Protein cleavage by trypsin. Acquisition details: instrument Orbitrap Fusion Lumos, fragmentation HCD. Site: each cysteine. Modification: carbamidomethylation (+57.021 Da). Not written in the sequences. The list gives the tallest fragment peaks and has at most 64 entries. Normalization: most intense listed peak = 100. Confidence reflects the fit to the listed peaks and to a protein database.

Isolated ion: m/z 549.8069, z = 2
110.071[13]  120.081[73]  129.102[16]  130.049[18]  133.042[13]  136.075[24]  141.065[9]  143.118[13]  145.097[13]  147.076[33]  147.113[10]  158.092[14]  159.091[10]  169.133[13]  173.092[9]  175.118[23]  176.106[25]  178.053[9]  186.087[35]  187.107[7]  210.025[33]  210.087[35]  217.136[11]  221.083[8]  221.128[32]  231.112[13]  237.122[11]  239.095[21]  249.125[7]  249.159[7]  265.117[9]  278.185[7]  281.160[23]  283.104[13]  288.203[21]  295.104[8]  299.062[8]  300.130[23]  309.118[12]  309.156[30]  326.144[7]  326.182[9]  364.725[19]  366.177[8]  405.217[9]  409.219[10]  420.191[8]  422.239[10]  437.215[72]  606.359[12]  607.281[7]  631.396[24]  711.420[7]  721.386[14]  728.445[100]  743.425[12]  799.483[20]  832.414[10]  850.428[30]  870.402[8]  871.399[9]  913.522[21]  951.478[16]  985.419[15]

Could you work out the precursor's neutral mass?
1097.599 Da, the result of (m/z minus 1.00728) times 2.

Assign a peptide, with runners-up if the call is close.
ANNAPPFLVR (almost certain)

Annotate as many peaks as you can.
  120.08 Imm-F
  158.09 a2
  175.12 y1
  186.09 b2
  283.10 b3-17
  300.13 b3
  364.73 y6^2+
  631.40 y5
  711.42 y6-17
  728.45 y6
  799.48 y7
  913.52 y8
Probable second peptide in the scan: FTEDAIQFK [z=2] - y1 147.11, b2 249.13, y3 422.24, y5 606.36, y6 721.39, y7 850.43, y8 951.48